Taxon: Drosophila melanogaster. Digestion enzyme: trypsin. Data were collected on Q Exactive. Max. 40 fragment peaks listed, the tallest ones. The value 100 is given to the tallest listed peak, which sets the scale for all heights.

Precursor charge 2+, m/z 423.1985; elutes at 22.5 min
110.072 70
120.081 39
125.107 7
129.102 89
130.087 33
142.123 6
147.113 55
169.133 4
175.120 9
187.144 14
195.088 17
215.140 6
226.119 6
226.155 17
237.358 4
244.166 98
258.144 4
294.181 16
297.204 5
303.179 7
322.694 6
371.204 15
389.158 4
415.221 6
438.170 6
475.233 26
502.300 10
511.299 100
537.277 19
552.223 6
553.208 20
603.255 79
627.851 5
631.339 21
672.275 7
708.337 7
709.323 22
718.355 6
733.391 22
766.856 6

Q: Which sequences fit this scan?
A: HGNENFK (0.99)

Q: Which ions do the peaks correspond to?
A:
m/z 129.102: y1-H2O
m/z 110.072: immonium H
m/z 147.113: y1
m/z 120.081: immonium F
m/z 130.087: y1-NH3
m/z 537.277: y4
m/z 195.088: b2
m/z 294.181: y2
m/z 708.337: y6
m/z 552.223: b5
m/z 438.170: b4

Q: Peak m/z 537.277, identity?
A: m/z 537.277 is y4: the last 4 residues (ENFK), charge 1+.

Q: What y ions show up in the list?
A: y1, y2, y4 and y6.

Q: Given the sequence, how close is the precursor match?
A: From the calculated m/z, 423.1987, an error of -0.4 ppm follows.

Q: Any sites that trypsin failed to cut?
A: None were missed.